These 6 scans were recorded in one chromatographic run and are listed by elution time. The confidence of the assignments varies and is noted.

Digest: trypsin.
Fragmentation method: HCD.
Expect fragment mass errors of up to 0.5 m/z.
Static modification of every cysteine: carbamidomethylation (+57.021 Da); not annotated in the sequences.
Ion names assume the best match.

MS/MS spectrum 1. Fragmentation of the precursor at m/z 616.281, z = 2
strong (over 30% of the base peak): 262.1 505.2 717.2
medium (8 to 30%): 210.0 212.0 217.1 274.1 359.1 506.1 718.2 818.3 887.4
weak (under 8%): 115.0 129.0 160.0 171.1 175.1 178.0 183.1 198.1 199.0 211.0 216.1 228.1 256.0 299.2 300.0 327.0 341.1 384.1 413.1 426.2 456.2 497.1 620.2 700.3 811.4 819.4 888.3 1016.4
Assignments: 175.1 y1; 262.1 y2; 505.2 y5; 620.2 y6; 717.2 y7; 887.4 y9; 1016.4 y10; 129.0 b2; 216.1 b3; 700.3 y7-NH3; 198.1 b3-H2O; 327.0 b4-H2O; 384.1 b5-H2O; 497.1 b6-H2O; 359.1 y3-H2O or y7²⁺; 506.1 y5 isotope; 718.2 y7 isotope; 888.3 y9 isotope
What it could be:
1. GASEGLPDGADSR (very strong)
Calculated mass: 1230.5477 Da
Bonds covered: 8 of 12
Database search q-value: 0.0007
Order taken from the database: G1-A2, G5-L6, G9-D11

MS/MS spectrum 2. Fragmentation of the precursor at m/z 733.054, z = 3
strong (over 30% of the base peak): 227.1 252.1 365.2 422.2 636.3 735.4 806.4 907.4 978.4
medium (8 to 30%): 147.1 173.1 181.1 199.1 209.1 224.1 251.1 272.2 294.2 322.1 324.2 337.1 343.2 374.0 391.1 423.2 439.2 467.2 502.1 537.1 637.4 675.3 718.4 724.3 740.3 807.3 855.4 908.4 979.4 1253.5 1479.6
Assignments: 147.1 y1; 294.2 y2; 365.2 y3; 537.1 y5; 636.3 y6; 735.4 y7; 806.4 y8; 907.4 y9; 978.4 y10; 1253.5 y12; 1479.6 y14; 740.3 y14²⁺; 252.1 b2; 324.2 b6²⁺; 718.4 b7; 224.1 a2; 337.1 a3; 422.2 y4 or b4; 637.4 y6 isotope; 807.3 y8 isotope; 908.4 y9 isotope; 979.4 y10 isotope
What it could be:
1. (carb)-AHLGKPAPEFQATAVVDGAFK (very weak)

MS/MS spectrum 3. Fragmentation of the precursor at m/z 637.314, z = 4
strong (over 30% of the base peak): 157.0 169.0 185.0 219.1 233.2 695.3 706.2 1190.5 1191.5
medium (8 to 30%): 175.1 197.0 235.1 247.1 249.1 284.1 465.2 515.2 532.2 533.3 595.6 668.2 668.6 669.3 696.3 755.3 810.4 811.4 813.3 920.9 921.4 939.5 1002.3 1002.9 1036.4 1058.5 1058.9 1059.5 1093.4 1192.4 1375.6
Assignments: 175.1 y1; 532.2 y4; 695.3 y5; 810.4 y6; 939.5 y7; 1036.4 y8; 1093.4 y9; 1190.5 y10; 595.6 y10²⁺; 1375.6 y12; 920.9 y16²⁺; 1002.3 y17²⁺; 668.6 y17³⁺; 1058.5 y18²⁺; 706.2 y18³⁺; 755.3 y19³⁺; 185.0 b2; 284.1 b3; 515.2 y4-NH3; 921.4 y7-H2O; 157.0 a2 or y1-H2O; 696.3 y5 isotope; 811.4 y6 isotope; 1191.5 y10 isotope
What it could be:
1. SPVFLYED(-h2o)HTGKPGPEDYPLFR (weak)
2. SPVFLYE(-h2o)DHTGKPGPEDYPLFR (very weak)
3. SPVFLYEDHT(-h2o)GKPGPEDYPLFR (very weak)
The peaks do not settle the modification site.

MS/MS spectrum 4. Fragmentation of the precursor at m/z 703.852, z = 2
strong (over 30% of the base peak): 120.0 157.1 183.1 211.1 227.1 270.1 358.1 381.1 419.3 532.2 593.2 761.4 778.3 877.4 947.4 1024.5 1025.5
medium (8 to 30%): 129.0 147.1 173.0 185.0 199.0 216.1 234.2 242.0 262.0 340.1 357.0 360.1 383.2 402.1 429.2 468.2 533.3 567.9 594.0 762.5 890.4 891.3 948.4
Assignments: 147.1 y1; 234.2 y2; 381.1 y3; 593.2 y5; 778.3 y8; 877.4 y9; 1024.5 y10; 173.0 b1; 270.1 b2; 383.2 b3; 129.0 y1-H2O; 216.1 y2-H2O; 242.0 a2; 120.0 imm(F); 594.0 y5 isotope; 1025.5 y10 isotope
What it could be:
1. (carb)-EPLFVGGAPDFSK (strong)
Calculated mass: 1405.6878 Da
Bonds covered: 9 of 12
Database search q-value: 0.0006
Order taken from the database: G6-A8, P9-D10

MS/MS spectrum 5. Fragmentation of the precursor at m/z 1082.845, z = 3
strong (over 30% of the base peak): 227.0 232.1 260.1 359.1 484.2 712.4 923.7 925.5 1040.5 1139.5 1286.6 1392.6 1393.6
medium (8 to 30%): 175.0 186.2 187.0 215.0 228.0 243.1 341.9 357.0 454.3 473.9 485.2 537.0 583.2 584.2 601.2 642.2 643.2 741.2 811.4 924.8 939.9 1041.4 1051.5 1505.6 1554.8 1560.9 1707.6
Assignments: 175.0 y1; 484.2 y4; 583.2 y5; 712.4 y6; 357.0 y6²⁺; 811.4 y7; 925.5 y8; 1040.5 y9; 1139.5 y10; 1286.6 y11; 260.1 b2; 359.1 b3; 232.1 a2; 243.1 y4²⁺ or b2-NH3; 1041.4 y9 isotope
What it could be:
1. CVVVDVGQDDPEVQFSWFVDNVEVHTAR (strong)
Calculated mass: 3245.5088 Da
Bonds covered: 11 of 27
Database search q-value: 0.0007
Order taken from the database: C1-V2, V4-W17, H25-A27

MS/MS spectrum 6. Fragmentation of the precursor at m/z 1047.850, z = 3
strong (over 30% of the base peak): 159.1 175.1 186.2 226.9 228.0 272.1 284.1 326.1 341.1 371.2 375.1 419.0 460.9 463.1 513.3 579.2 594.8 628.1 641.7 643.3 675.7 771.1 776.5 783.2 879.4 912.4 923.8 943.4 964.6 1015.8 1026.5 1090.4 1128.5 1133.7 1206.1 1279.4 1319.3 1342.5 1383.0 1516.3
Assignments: 175.1 y1; 272.1 y2; 371.2 y3; 186.2 y3²⁺; 943.4 y8; 1090.4 y9; 463.1 b4; 1026.5 b21²⁺; 1279.4 b12 or b25²⁺
What it could be:
1. SFVEVTEEGTEAAAATGAVVMM(ox)CSLIVVPR isolated at M+1 (moderate)
2. SFVEVTEEGTEAAAATGAVVM(ox)MCSLIVVPR isolated at M+1 (very weak)
The peaks do not settle the modification site.